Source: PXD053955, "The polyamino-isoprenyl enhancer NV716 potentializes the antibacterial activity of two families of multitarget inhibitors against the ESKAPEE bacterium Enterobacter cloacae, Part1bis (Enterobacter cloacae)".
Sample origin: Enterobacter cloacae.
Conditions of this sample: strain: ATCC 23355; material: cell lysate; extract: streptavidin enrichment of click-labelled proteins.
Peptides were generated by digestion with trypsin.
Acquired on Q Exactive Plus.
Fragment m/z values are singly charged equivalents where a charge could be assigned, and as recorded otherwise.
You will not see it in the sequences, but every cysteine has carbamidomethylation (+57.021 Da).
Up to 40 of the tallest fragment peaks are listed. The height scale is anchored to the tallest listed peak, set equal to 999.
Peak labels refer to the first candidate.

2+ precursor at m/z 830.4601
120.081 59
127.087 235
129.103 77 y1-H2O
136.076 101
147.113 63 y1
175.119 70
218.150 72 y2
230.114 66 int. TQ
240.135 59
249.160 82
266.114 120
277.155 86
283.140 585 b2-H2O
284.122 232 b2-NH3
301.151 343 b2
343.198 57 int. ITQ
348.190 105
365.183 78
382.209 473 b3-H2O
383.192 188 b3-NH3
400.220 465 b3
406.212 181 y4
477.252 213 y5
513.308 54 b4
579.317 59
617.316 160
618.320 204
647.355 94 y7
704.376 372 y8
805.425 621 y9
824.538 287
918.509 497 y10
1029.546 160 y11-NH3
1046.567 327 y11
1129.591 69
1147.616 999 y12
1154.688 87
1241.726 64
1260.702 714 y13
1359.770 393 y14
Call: EK(+43.01)VITQLTGGLAGMAK - 85% or (+43.01)-EKVITQLTGGLAGMAK - 5%
Localization is not certain.
Calculated monoisotopic mass: 1658.9025 Da
Error: +1.9 ppm
Measured neutral mass: 1658.906 Da
Order not fixed by the main ion series: E1-K2, G10-L11, G13-M14